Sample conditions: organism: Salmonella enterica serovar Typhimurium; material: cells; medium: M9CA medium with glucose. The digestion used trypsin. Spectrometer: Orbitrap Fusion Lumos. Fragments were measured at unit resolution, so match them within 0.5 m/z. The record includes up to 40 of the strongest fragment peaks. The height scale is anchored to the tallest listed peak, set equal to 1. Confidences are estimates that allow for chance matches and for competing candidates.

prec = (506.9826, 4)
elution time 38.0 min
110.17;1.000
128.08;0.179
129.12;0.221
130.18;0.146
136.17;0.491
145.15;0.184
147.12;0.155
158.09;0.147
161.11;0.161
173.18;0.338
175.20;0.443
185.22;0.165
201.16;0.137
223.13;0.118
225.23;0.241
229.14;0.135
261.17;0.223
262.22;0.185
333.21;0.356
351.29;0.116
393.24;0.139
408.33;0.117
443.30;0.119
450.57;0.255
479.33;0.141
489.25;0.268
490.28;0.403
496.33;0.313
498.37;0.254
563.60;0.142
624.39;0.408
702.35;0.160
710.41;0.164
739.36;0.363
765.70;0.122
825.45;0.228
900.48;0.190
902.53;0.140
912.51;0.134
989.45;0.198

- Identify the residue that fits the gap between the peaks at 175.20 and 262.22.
  A gap of 87.02 fits serine (S), residue mass 87.03.

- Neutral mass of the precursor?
  The neutral mass is 2023.901 Da, from (m/z − 1.00728) × 4.

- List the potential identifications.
  #1 VTASHTTAMHSYNGAYASR (0.90)

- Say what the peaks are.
  y1: 175.20
y2: 262.22
y3: 333.21
y6: 624.39
y10^2+: 563.60
y12^3+: 443.30
b2: 201.16
b9: 900.48
a2: 173.18
y4-NH3 or b5-NH3: 479.33
y4 or b5: 496.33
y14^2+ or b15^2+: 765.70
Imm-H: 110.17
Imm-Y: 136.17

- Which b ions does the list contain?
  b2 and b9.